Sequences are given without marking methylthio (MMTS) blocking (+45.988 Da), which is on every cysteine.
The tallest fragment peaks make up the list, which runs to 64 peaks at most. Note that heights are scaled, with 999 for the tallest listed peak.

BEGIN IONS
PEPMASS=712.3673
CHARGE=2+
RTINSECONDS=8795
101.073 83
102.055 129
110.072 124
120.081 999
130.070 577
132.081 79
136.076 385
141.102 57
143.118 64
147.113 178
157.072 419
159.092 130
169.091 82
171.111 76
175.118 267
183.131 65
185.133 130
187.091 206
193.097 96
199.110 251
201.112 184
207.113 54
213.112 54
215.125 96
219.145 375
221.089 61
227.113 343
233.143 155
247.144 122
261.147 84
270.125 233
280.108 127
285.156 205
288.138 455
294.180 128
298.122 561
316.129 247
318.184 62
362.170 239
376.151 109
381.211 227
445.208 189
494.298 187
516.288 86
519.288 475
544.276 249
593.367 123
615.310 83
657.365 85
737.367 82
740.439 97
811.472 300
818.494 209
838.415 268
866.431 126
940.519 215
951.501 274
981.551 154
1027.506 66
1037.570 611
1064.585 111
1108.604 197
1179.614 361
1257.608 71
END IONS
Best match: EWAPEAFVISFK, 0.99
Mods: none
Elemental formula: C70H98N14O18
Calculated monoisotopic mass: 1422.7184 Da
Mass error: +1.2 ppm
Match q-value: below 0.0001
Protein: Phosphopantothenate--cysteine ligase (PPCS, A0A3Q2UEL1)
Position in protein: 323-334
Residues whose order the peaks leave open: E1-W2
Identified fragments: 102.055 a(1); 120.081 F immonium; 147.113 y(1); 159.092 W immonium; 247.144 internal FV; 288.138 a(2); 294.180 y(2); 298.122 b(2)-H2O; 316.129 b(2); 318.184 internal AFV; 381.211 y(3); 445.208 internal PEAF; 494.298 y(4); 519.288 y(9)++; 544.276 internal PEAFV; 593.367 y(5); 657.365 internal PEAFVI; 740.439 y(6); 811.472 y(7); 940.519 y(8); 1037.570 y(9); 1108.604 y(10)

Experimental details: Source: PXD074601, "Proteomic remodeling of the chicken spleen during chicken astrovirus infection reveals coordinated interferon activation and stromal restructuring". Species of origin: Gallus gallus. Recorded for this sample: strain: specific-pathogen-free White Leghorn; material: spleen; time: 4 days post-infection. Protease used: trypsin. The mass spectrometer used for acquisition was Q Exactive.